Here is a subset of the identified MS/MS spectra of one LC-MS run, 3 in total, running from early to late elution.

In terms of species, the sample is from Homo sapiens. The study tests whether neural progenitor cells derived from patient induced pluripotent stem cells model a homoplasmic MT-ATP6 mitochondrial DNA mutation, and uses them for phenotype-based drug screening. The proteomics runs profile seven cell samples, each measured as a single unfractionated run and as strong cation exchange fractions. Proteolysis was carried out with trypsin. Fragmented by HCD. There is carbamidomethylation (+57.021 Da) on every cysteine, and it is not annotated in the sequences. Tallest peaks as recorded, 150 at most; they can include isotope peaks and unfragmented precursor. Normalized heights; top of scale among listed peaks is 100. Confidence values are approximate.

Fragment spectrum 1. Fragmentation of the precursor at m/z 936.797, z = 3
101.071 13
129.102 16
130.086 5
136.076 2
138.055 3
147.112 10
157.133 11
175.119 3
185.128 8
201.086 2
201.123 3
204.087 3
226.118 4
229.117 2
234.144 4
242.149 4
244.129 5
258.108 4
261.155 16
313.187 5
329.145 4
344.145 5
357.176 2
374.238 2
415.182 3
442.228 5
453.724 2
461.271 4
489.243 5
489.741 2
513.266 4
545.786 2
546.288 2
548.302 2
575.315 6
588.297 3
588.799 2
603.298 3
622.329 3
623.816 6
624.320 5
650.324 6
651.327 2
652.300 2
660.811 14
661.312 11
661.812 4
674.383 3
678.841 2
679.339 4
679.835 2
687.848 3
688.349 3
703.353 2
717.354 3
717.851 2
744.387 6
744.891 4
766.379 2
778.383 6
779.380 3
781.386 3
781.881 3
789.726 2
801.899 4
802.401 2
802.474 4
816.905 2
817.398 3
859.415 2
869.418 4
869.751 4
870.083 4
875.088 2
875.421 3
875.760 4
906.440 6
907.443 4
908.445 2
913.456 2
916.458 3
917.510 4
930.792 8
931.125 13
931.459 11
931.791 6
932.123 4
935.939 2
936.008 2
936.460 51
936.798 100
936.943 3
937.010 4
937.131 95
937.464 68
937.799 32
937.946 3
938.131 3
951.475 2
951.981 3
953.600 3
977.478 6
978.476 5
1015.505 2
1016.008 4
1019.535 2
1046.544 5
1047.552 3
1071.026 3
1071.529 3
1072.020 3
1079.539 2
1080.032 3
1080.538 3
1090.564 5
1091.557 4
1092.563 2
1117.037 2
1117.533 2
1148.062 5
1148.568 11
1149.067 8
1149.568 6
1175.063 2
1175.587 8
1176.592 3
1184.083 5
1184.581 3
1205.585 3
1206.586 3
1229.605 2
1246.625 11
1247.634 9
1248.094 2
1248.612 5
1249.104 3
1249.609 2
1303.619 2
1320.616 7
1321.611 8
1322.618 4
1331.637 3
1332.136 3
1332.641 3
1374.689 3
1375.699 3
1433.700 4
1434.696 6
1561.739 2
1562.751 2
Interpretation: ALQEAHQQALDDLQAEEDKVNSLNK as its M+1 isotope (0.90)
Mods: none
Backbone bonds with an ion: 23 of 24
Organism: Homo sapiens
Measured neutral mass: 2807.369 Da (M+1 peak)
Ions assigned:
101.071	immonium Q
129.102	y1-18
130.086	y1-17
147.112	y1
157.133	a2
185.128	b2
201.086	internal-EA
201.123	internal-SL
229.117	internal-LD
242.149	internal-LQ
244.129	y2-17
258.108	internal-QE
261.155	y2
313.187	b3
329.145	internal-QEA
344.145	internal-LDD
357.176	internal-DLQ
374.238	y3
415.182	internal-ALDD
442.228	b4
453.724	b8^2
461.271	y4
489.243	b9^2
489.741	b9^2 iso1
513.266	b5
545.786	b10^2
546.288	b10^2 iso1
575.315	y5
588.297	y10^2
588.799	y10^2 iso1
603.298	b11^2
622.329	a6
623.816	y11^2
624.320	y11^2 iso1
650.324	b6
651.327	b6 iso1
652.300	b12-17^2
660.811	b12^2
661.312	b12^2 iso1
661.812	b12^2 iso2
674.383	y6
678.841	y12-18^2
679.339	y12-17^2
679.835	y12-17^2 iso1
687.848	y12^2
688.349	y12^2 iso1
717.354	b13^2
717.851	b13^2 iso1
744.387	y13^2
744.891	y13^2 iso1
778.383	b7
779.380	b7 iso1
781.386	b14^2
781.881	b14^2 iso1
801.899	y14^2
802.401	y14^2 iso1
802.474	y7
816.905	b15^2
859.415	y15^2
875.088	y23^3
875.421	y23^3 iso1
875.760	y23^3 iso2
906.440	b8
907.443	b8 iso1
908.445	b8 iso2
917.510	y8
930.792	precursor-17^3
931.125	precursor-17^3 iso1
931.459	precursor-17^3 iso2
931.791	precursor-17^3 iso3
936.460	precursor^3
936.798	precursor^3 iso1
937.131	precursor^3 iso2
937.464	precursor^3 iso3
951.475	y17^2
951.981	y17^2 iso1
977.478	b9
978.476	b9 iso1
1015.505	y18^2
1016.008	y18^2 iso1
1046.544	y9
1047.552	y9 iso1
1071.026	y19-17^2
1071.529	y19-17^2 iso1
1079.539	y19^2
1080.032	y19^2 iso1
1080.538	y19^2 iso2
1090.564	b10
1117.037	b20^2
1117.533	b20^2 iso1
1148.062	y20^2
1148.568	y20^2 iso1
1149.067	y20^2 iso2
1149.568	y20^2 iso3
1175.063	y21-17^2
1175.587	y10
1176.592	y10 iso1
1205.585	b11
1206.586	b11 iso1
1229.605	y11-17
1246.625	y11
1247.634	y11 iso1
1248.094	y22^2
1303.619	y23-17^2
1320.616	b12
1321.611	b12 iso1
1322.618	b12 iso2
1374.689	y12
1375.699	y12 iso1
1433.700	b13
1434.696	b13 iso1

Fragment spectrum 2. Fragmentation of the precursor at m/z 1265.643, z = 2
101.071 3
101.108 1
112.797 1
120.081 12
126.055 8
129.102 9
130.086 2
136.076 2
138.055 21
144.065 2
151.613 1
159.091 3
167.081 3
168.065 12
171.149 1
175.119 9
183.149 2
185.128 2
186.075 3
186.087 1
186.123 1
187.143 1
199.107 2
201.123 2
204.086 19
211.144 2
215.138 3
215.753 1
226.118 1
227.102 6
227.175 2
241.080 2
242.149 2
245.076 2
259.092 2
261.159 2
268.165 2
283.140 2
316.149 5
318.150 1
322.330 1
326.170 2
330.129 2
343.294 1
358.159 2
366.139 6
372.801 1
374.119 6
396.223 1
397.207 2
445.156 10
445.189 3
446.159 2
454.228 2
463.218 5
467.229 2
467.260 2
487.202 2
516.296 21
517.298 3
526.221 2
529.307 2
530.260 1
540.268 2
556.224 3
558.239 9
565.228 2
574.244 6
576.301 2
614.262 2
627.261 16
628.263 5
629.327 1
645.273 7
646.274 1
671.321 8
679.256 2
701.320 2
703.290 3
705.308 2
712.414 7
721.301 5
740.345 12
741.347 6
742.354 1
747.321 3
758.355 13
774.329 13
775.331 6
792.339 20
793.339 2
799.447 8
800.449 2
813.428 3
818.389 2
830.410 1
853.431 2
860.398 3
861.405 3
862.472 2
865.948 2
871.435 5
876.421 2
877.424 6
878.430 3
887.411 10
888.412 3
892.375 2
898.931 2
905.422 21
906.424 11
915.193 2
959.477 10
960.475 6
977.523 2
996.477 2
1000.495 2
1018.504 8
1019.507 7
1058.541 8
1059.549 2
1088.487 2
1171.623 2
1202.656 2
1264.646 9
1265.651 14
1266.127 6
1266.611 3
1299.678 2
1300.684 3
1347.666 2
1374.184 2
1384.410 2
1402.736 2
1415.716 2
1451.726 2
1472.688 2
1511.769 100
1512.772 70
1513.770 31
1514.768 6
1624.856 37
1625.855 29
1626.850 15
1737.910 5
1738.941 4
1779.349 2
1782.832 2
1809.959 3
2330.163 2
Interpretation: FSLDEEAILPDQIVCSPVPMLR as its M+1 isotope (0.90)
Mods: only the fixed ones
Backbone bonds with an ion: 13 of 21
Organism: Homo sapiens
Measured neutral mass: 2529.271 Da (M+1 peak)
Ions assigned:
101.071	immonium Q
120.081	immonium F
175.119	y1
183.149	internal-LP-28
185.128	internal-AI
201.123	internal-SL
211.144	internal-LP
227.175	internal-IL
241.080	internal-EE-18
242.149	internal-QI
245.076	internal-DE
259.092	internal-EE
316.149	internal-SLD
326.170	internal-LPD
330.129	internal-EEA
358.159	internal-LDE
374.119	internal-DEE
445.156	internal-DEEA
445.189	internal-SLDE
446.159	internal-DEEA iso1
454.228	internal-LPDQ
463.218	b4
487.202	internal-LDEE
516.296	y4
517.298	y4 iso1
574.244	b5-18
703.290	b6-18
712.414	y6
721.301	b6
774.329	b7-18
775.331	b7-18 iso1
792.339	b7
793.339	b7 iso1
799.447	y7
800.449	y7 iso1
877.424	a8
878.430	a8 iso1
887.411	b8-18
888.412	b8-18 iso1
905.422	b8
906.424	b8 iso1
959.477	y8
960.475	y8 iso1
1000.495	b9-18
1018.504	b9
1019.507	b9 iso1
1058.541	y9
1059.549	y9 iso1
1171.623	y10
1299.678	y11
1300.684	y11 iso1
1511.769	y13
1512.772	y13 iso1
1513.770	y13 iso2
1514.768	y13 iso3
1624.856	y14
1625.855	y14 iso1
1626.850	y14 iso2

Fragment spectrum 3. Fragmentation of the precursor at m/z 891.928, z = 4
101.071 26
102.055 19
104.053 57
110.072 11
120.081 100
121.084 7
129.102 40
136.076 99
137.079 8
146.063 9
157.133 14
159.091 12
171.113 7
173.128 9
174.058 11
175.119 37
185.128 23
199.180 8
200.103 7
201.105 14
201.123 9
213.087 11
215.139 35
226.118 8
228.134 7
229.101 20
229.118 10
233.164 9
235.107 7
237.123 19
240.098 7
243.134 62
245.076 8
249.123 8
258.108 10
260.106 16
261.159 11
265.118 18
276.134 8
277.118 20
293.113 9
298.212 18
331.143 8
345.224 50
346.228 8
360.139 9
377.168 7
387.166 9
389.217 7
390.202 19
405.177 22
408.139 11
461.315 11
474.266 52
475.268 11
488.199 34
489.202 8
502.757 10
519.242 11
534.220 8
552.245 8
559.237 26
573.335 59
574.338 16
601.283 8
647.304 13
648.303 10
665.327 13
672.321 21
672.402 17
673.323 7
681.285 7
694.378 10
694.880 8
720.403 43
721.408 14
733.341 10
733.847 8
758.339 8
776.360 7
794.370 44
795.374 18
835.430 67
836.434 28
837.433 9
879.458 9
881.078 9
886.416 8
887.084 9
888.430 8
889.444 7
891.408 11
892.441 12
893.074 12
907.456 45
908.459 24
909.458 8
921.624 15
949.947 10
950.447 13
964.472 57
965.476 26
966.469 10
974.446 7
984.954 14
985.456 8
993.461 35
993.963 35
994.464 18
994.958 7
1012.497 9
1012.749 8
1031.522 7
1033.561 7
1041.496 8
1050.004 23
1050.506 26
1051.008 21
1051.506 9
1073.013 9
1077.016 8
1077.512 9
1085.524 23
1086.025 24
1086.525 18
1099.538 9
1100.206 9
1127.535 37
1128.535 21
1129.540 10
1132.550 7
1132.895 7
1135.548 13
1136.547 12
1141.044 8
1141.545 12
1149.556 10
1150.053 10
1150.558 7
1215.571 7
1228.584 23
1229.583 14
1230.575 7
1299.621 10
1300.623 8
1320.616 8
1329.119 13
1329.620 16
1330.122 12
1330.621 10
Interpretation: IEFEQFLPMMQAISNNKDQATYEDFVEGLR as its M+1 isotope (0.90)
Mods: none
Backbone bonds with an ion: 22 of 29
Organism: Homo sapiens
Measured neutral mass: 3563.683 Da (M+1 peak)
Ions assigned:
101.071	immonium Q
102.055	immonium E
104.053	immonium M
120.081	immonium F
121.084	immonium F iso1
136.076	immonium Y
137.079	immonium Y iso1
157.133	internal-AI-28
171.113	internal-GL
173.128	internal-IS-28
175.119	y1
185.128	internal-AI
200.103	internal-QA
201.105	internal-PM-28
201.123	internal-IS
215.139	a2
229.101	internal-PM
229.118	internal-VE
233.164	internal-FL-28
237.123	internal-TY-28
240.098	internal-EQ-18
243.134	b2
245.076	internal-ED
249.123	internal-EF-28
258.108	internal-EQ
260.106	internal-MQ
261.159	internal-FL
265.118	internal-TY
276.134	internal-QF
277.118	internal-EF
293.113	internal-YE
331.143	internal-MQA
345.224	y3
346.228	y3 iso1
360.139	internal-PMM
387.166	internal-FEQ-18
389.217	internal-QFL
390.202	b3
405.177	internal-FEQ
408.139	internal-YED
474.266	y4
475.268	y4 iso1
488.199	internal-PMMQ
489.202	internal-PMMQ iso1
519.242	b4
534.220	internal-EFEQ
552.245	internal-FEQF
559.237	internal-PMMQA
573.335	y5
574.338	y5 iso1
647.304	b5
648.303	b5 iso1
672.321	internal-PMMQAI
673.323	internal-PMMQAI iso1
720.403	y6
721.408	y6 iso1
776.360	b6-18
794.370	b6
795.374	b6 iso1
835.430	y7
836.434	y7 iso1
837.433	y7 iso2
879.458	a7
886.416	y23^3
889.444	b7-18
907.456	b7
908.459	b7 iso1
909.458	b7 iso2
949.947	y16^2
950.447	y16^2 iso1
964.472	y8
965.476	y8 iso1
984.954	y17-17^2
985.456	y17-17^2 iso1
993.461	y17^2
993.963	y17^2 iso1
994.464	y17^2 iso2
994.958	y17^2 iso3
1041.496	y18-17^2
1050.004	y18^2
1050.506	y18^2 iso1
1051.008	y18^2 iso2
1051.506	y18^2 iso3
1077.016	y19-17^2
1077.512	y19-17^2 iso1
1085.524	y19^2
1086.025	y19^2 iso1
1086.525	y19^2 iso2
1127.535	y9
1128.535	y9 iso1
1129.540	y9 iso2
1135.548	b9
1136.547	b9 iso1
1141.044	y20-17^2
1141.545	y20-17^2 iso1
1149.556	y20^2
1150.053	y20^2 iso1
1150.558	y20^2 iso2
1228.584	y10
1229.583	y10 iso1
1299.621	y11
1300.623	y11 iso1
1320.616	y23-17^2
1329.119	y23^2
1329.620	y23^2 iso1
1330.122	y23^2 iso2
1330.621	y23^2 iso3